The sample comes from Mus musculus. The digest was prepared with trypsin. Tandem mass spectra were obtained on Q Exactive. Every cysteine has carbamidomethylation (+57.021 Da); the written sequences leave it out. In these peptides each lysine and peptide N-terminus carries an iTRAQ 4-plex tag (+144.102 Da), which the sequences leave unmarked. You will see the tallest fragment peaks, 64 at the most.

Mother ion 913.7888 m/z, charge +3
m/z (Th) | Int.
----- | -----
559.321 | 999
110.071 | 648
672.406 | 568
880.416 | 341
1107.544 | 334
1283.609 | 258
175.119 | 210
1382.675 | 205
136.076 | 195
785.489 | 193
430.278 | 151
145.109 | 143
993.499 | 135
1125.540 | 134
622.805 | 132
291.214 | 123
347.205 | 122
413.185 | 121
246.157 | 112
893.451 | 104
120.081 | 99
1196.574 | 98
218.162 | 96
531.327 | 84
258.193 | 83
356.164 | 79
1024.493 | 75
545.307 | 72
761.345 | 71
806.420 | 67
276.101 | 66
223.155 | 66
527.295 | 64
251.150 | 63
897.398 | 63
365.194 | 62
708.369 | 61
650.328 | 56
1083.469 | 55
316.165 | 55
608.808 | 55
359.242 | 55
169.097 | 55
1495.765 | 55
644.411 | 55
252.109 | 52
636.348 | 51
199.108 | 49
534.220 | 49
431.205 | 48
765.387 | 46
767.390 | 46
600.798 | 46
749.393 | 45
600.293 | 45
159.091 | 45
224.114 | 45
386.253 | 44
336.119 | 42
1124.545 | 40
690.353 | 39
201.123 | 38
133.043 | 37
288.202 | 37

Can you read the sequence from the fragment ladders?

A neutral mass of 2738.345 Da follows from the precursor at m/z 913.7888 with charge 3+.

The y ions, taken from the C-terminus, build up from water plus a proton (19.018):
y1 175.119: +156.101 = R
y2 288.202: +113.083 = L/I
y ion 650.328: +362.126 = an unresolved gap
y ion 749.393: +99.065 = V
y ion 806.420: +57.027 = G
y ion 893.451: +87.031 = S
y ion 1024.493: +131.042 = M
y ion 1125.540: +101.047 = T
y ion 1196.574: +71.034 = A
y ion 1283.609: +87.035 = S
y ion 1382.675: +99.066 = V
y ion 1495.765: +113.090 = L/I
Beyond the last y ion, up to the whole peptide (MH+): 1243.59 = an unresolved gap

b ladder, starting at 1.007 for a proton, read from the N-terminus:
b1 246.157: +245.150 = T with the terminal +144.10
b2 347.205: +101.048 = T
b4 545.307: +198.102 = maybe P + T; order not shown
b5 708.369: +163.062 = Y
b6 765.387: +57.018 = G
b7 880.416: +115.029 = D
b8 993.499: +113.083 = L/I
b9 1107.544: +114.045 = N

Between the cleavages of b 1107.544 and y 1495.765, by the precursor mass: 137.05 = H

That gives TT<gap 198.102>YGDLNHLVSATMSGV<gap 362.126>LR; these steps do not settle the rest. Each L may be isoleucine.

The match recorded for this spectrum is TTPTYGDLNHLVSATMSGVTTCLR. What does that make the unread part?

198.102 Da is PT, whose residues add up to 198.100.
362.126 Da is TTC(cam), whose residues add up to 362.126.
Whole peptide: calculated 2738.349 Da, measured 2738.345.

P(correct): 99%
Fragment ions:
ion	m/z
imm. H	110.071
imm. C(cam)	133.043
imm. Y	136.076
intact tag	145.109
y1	175.119
internal-TP	199.108
internal-VT	201.123
a1	218.162
internal-HL-CO	223.155
internal-NH-CO	224.114
b1	246.157
internal-HL	251.150
internal-NH	252.109
internal-MSG	276.101
y2	288.202
internal-YGD	336.119
b2	347.205
internal-LNH	365.194
y3-NH3	431.205
b4-H2O	527.295
internal-PTYGD	534.220
b4	545.307
b10^2+	622.805
y5	650.328
b5-H2O	690.353
b5	708.369
y6	749.393
b6	765.387
y7	806.420
b7	880.416
y8	893.451
b8	993.499
y9	1024.493
b9	1107.544
y10	1125.540
y11	1196.574
y12	1283.609
y13	1382.675
y14	1495.765